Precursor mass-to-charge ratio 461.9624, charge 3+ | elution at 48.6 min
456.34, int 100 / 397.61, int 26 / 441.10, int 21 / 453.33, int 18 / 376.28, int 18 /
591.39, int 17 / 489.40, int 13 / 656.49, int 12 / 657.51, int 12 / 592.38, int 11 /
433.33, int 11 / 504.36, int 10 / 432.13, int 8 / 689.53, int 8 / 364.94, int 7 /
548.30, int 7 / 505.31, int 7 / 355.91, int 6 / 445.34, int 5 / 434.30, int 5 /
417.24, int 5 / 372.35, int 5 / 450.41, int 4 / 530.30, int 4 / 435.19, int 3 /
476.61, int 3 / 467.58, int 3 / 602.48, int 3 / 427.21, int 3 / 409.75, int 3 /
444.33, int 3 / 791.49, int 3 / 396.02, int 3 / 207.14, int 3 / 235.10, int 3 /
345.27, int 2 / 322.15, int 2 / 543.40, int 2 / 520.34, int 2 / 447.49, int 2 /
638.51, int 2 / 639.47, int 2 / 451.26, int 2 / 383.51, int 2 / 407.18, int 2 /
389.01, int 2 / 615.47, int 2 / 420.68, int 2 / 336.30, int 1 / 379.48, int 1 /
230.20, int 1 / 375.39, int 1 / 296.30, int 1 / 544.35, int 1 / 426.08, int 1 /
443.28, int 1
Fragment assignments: 364.94 [y5++] | 376.28 [y1] | 397.61 [b5++] | 433.33 [y2] | 441.10 [b6++] | 456.34 [p-H2O+++] | 504.36 [y3] | 543.40 [b3] | 544.35 [b3 M+1] | 591.39 [y4] | 656.49 [b4]
Best match: [TMT6plex]-VLTIHSAGK[TMT6plex], probability 0.95
Mods: a TMT 6/10/11-plex tag on the N-terminus and a TMT 6/10/11-plex tag on K9; Formula: C57[13C]8H112N14[15N]2O16; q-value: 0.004; Source protein: Protein mono-ADP-ribosyltransferase PARP16 (PARP16, Q8N5Y8); Observed mass: 1382.865 Da

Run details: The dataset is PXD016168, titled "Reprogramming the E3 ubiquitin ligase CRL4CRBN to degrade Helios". Source organism: Homo sapiens. The sample: run type: fraction series; strain: Jurkat; material: cells; health: T-cell acute lymphoblastic leukemia cell line; time: 4 hours; tmt channels: vehicle (DMSO) x3, ALV1 1 µM, ALV2 1 µM; fraction: 7. For digestion, trypsin was used. Fragment spectra were generated by CID and measured on Orbitrap Fusion Lumos. Expect fragment mass errors of up to 0.5 m/z.